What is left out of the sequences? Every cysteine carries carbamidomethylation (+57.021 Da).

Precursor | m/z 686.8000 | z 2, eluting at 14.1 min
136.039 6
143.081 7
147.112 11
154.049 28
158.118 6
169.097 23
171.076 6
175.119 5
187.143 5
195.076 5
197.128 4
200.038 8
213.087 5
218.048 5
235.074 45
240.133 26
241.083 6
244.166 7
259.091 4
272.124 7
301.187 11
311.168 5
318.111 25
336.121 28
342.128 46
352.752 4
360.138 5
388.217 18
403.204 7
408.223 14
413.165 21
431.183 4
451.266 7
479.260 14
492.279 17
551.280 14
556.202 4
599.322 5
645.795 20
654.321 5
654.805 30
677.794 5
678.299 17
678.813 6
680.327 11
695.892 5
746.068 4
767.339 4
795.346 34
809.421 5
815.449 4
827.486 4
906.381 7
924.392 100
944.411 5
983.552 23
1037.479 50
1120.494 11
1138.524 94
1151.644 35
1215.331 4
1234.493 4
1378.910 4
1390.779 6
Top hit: SM(ox)TIEDEYSGPK 99%
PTMs: oxidation on M2 | Molecular formula: C57H89N13O24S | Monoisotopic mass: 1371.5864 Da | Precursor mass error: -0.7 ppm | Explained intensity: 49% | Bond coverage: 10 of 11 | From protein: Serine/threonine-protein phosphatase 5 (PPP5C, P53041) | Residues: 169-180 | Organism: Homo sapiens | Neutral mass: 1371.585 Da
Peak identities: 147.112 is y1, 171.076 is b2-CH4SO, 235.074 is b2, 244.166 is y2, 272.124 is b3-CH4SO, 301.187 is y3, 318.111 is b3-H2O, 336.121 is b3, 388.217 is y4, 551.280 is y5, 677.794 is precursor-H2O 2+, 680.327 is y6, 795.346 is y7, 906.381 is y8-H2O, 924.392 is y8, 1037.479 is y9, 1138.524 is y10

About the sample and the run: Sample origin: Homo sapiens. Conditions of this sample: run type: fraction series; strain: HEK293; material: cells; fraction: 06. MS2 fragmentation method: HCD.